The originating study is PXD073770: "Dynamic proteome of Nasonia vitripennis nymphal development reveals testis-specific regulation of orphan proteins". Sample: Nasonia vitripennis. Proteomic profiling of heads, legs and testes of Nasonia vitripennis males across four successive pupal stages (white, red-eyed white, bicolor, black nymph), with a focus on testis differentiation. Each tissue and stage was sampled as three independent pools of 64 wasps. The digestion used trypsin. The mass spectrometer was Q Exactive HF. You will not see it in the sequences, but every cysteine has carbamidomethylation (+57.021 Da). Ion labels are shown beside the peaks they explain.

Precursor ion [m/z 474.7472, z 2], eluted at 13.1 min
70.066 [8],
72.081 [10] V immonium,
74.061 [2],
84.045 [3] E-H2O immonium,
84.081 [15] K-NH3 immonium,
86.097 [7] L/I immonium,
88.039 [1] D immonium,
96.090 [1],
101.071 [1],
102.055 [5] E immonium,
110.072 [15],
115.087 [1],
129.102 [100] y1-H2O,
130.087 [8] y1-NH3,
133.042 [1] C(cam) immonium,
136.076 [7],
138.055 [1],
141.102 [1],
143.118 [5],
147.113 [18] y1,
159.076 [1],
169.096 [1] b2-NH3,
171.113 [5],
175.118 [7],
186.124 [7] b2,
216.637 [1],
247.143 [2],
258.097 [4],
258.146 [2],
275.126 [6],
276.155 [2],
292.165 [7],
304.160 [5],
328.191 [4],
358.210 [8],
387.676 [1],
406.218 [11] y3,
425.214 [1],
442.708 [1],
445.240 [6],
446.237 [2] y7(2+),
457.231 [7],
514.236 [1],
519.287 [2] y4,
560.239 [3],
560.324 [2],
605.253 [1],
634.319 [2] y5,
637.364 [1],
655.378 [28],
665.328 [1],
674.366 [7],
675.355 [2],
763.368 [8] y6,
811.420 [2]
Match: GKEDICVK (confidence 0.90)
Modifications: only the fixed ones; Molecular formula: C39H69N11O14S; Calculated monoisotopic mass: 947.4746 Da; Precursor mass error: +5.5 ppm; Cleavages seen: 6 of 7; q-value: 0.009; Protein's organism: Nasonia vitripennis